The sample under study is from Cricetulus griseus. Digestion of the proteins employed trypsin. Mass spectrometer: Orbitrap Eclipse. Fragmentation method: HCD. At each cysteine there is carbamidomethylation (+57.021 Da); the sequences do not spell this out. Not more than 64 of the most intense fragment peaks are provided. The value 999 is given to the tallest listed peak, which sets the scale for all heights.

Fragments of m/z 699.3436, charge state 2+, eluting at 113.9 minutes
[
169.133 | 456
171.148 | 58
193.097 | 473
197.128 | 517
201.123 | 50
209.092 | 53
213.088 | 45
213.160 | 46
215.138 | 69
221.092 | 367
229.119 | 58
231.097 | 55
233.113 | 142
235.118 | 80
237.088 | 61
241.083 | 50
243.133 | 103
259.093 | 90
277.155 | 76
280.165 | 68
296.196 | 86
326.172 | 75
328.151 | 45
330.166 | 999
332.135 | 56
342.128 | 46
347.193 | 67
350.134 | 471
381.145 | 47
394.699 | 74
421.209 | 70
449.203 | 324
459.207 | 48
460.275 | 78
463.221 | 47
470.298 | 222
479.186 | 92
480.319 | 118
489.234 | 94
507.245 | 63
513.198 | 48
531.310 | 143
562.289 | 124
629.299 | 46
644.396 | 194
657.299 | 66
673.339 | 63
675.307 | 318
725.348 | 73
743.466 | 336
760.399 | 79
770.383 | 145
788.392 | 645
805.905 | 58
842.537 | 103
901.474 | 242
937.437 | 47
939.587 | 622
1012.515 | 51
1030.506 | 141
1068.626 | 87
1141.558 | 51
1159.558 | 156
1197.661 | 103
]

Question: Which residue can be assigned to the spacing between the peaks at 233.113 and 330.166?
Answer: The spacing of 97.053 matches proline (P), whose residue mass is 97.053.

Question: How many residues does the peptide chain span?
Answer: 12 amino acid residues.

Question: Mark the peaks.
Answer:
233.113,y2 +VD
330.166,y3 +P
459.207,y4 +E
673.339,y6 +LT
221.092,b2 +GY
350.134,b3 +E
449.203,b4 +V
562.289,b5 +I
725.348,b6 +Y
193.097,a2
421.209,a4
326.172,EPV internal
328.151,TEP internal
507.245,YLTE internal

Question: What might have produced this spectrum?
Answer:
1. GYEVIYLTEPVD [99%]

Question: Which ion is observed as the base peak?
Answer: The ion y3 gives the peak at m/z 330.166; it corresponds to the last 3 residues (PVD), charge 1+.

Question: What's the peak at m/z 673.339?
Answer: What appears at m/z 673.339 is y6, namely the last 6 residues (LTEPVD), charge 1+.

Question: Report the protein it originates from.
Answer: Endoplasmin (Hsp90b1, G3HQM6), residues 562 to 573.

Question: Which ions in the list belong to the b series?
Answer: b2, b3, b4, b5 and b6.